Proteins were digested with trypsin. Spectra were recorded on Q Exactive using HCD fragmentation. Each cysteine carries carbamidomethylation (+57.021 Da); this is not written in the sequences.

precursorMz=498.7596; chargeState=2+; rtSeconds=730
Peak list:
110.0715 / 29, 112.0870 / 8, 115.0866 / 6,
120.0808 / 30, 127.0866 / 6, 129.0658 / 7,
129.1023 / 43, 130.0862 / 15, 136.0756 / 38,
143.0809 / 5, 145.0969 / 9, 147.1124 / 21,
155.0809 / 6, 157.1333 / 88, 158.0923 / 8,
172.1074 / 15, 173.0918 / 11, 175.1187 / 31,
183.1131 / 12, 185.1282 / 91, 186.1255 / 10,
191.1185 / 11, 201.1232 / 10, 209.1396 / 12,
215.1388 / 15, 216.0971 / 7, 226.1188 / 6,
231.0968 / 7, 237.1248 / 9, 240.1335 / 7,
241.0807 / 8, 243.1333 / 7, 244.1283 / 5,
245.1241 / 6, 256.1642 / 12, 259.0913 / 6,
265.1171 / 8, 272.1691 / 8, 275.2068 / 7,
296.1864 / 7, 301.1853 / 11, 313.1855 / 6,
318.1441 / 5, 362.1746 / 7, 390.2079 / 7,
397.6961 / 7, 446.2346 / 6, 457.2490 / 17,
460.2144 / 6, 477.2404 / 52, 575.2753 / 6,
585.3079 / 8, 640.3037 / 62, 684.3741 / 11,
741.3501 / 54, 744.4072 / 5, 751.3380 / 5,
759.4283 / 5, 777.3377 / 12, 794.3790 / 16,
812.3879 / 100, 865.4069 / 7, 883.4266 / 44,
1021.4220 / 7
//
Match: LAATYSQSR 99%
PTMs: none | Molecular formula: C42H69N13O15 | Theoretical neutral mass: 995.5036 Da | Share of listed intensity explained: 64% | Backbone bonds with an ion: 7 of 8 | Peptide ends: one end was not made by the enzyme | Stretches of unproven order: Q7-S8
Fragment matches:
y1	175.1187
y3	390.2079
y4	477.2404
y5	640.3037
y6	741.3501
y7	812.3879
y8	883.4266
b2	185.1282
b3	256.1642
y1-17	158.0923
y2-17	245.1241
y4-17	460.2144
y6-18(2+)	362.1746
y7-18	794.3790
y7-18(2+)	397.6961
y8-18	865.4069
a2	157.1333
int(AA-28)	115.0866
int(AA)	143.0809
int(AT-28)	145.0969
int(AT-18)	155.0809
int(AT)	173.0918
int(SQ)	216.0971
int(AAT-18)	226.1188
int(TY-28)	237.1248
int(AAT)	244.1283
int(TY)	265.1171
R-17 immonium	112.0870
Y immonium	136.0756